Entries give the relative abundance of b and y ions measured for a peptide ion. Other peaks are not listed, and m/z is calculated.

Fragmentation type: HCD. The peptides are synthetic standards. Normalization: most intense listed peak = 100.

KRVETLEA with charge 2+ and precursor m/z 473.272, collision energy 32
219.098 12 y2
285.203 5 b2
307.685 14 b5++
332.182 3 y3
364.227 26 b6++
428.748 27 b7++
513.314 35 b4
614.362 49 b5
727.446 100 b6
817.441 4 y7
856.489 36 b7

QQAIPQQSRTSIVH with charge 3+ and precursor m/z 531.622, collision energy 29
156.077 36 y1
255.145 6 y2
257.124 4 b2
328.162 2 b3
528.283 3 y9++
576.810 100 y10++
633.352 5 y11++
668.870 9 y12++
669.860 2 b12++
927.501 2 y8
1152.612 2 y10

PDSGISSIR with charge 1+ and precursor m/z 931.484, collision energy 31
175.119 14 y1
288.203 2 y2
300.119 2 b3
357.140 4 b4
375.235 1 y3
462.267 1 y4
470.225 4 b5
557.257 4 b6
632.373 2 y6
644.289 2 b7
719.405 100 y7
757.373 2 b8
834.432 1 y8

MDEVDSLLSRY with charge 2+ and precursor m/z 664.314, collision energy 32
182.081 4 y1
247.075 49 b2
338.182 6 y2
376.117 57 b3
425.214 21 y3
475.186 4 b4
538.298 29 y4
590.213 3 b5
651.382 13 y5
738.414 52 y6
853.441 100 y7
952.510 33 y8
1081.552 24 y9
1196.579 21 y10

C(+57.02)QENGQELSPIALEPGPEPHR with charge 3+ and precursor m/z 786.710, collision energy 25
175.119 2 y1
289.096 6 b2
395.204 47 y7++
409.231 7 y3
418.139 5 b3
459.725 3 y8++
532.182 2 b4
551.786 4 y10++
589.203 1 b5
635.326 4 y5
656.854 18 y12++
692.347 5 y6
700.370 7 y13++
717.262 4 b6
756.912 3 y14++
789.400 100 y7
821.433 2 y15++
846.305 8 b7
913.973 4 y17++
918.443 17 y8
959.389 10 b8
970.995 5 y18++
1031.527 10 y9
1035.516 10 y19++
1046.421 20 b9
1102.564 9 y10
1256.558 4 b11
1312.701 8 y12
1327.595 6 b12
1569.721 3 b14

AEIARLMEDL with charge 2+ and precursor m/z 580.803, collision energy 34
132.102 40 y1
201.087 63 b2
247.129 37 y2
271.158 1 b5++
314.171 8 b3
327.700 1 b6++
376.171 2 y3
385.208 1 b4
507.212 2 y4
541.309 23 b5
654.393 18 b6
776.397 16 y6
785.434 32 b7
847.434 79 y7
914.476 46 b8
960.518 100 y8
1029.503 62 b9
1089.561 6 y9

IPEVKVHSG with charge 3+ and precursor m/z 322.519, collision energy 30
163.071 35 y2
300.130 100 y3
313.685 4 y6++
378.206 4 y7++
399.199 30 y4
402.242 4 b7++
426.732 67 y8++
527.294 34 y5
626.362 54 y6
755.405 41 y7

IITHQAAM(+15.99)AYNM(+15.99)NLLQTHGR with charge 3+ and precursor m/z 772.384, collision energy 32
175.119 18 y1
227.175 18 b2
232.140 33 y2
369.199 34 y3
441.729 16 b8++
465.282 7 b4
470.247 53 y4
477.247 7 b9++
593.341 17 b5
598.306 56 y5
600.301 8 y10++
615.800 4 b11++
664.378 14 b6
689.318 13 b12++
711.390 100 y6
717.351 8 y12++
735.415 22 b7
746.340 14 b13++
824.474 22 y7
861.906 6 y15++
882.450 21 b8
938.517 34 y8
953.487 37 b9
1116.551 14 b10
1199.595 12 y10
1230.594 6 b11

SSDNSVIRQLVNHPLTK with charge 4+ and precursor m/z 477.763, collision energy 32
147.113 35 y1
175.071 62 b2
229.652 19 y4++
248.160 31 y2
298.182 8 y5++
355.203 8 y6++
361.245 8 y3
440.270 15 y11+++
458.297 100 y4
473.293 15 y12+++
502.303 19 y13+++
540.318 15 y14+++
578.660 23 y15+++
595.356 19 y5
603.359 19 y10++
607.671 12 y16+++
659.901 58 y11++
709.399 65 y6
752.952 73 y13++
808.468 23 y7
809.973 27 y14++

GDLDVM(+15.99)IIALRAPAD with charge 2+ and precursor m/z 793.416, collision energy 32
173.056 6 b2
205.082 2 y2
286.140 14 b3
302.135 31 y3
373.172 15 y4
401.167 39 b4
500.235 19 b5
529.273 49 y5
543.802 1 y10++
593.337 1 y11++
642.357 39 y6
647.271 21 b6
713.394 95 y7
760.355 11 b7
826.478 100 y8
873.439 3 b8
939.562 60 y9
944.476 3 b9
1086.598 49 y10
1185.666 10 y11
1213.661 7 b11
1284.698 7 b12
1300.693 5 y12

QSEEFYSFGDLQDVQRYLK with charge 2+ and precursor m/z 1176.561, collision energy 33
147.113 12 y1
216.098 23 b2
260.197 11 y2
345.140 27 b3
423.260 17 y3
474.183 40 b4
579.361 33 y4
581.833 2 y9++
621.251 24 b5
667.857 6 y11++
707.420 40 y5
741.391 15 y12++
784.315 11 b6
784.907 24 y13++
806.488 88 y6
866.439 22 y14++
871.347 5 b7
921.515 56 y7
939.973 22 y15++
1004.494 18 y16++
1049.574 38 y8
1069.016 15 y17++
1103.508 14 b18++
1112.531 14 y18++
1162.658 100 y9
1190.464 5 b10
1277.685 24 y10
1334.706 100 y11
1481.775 48 y12
1568.807 80 y13
1731.870 28 y14
1878.938 6 y15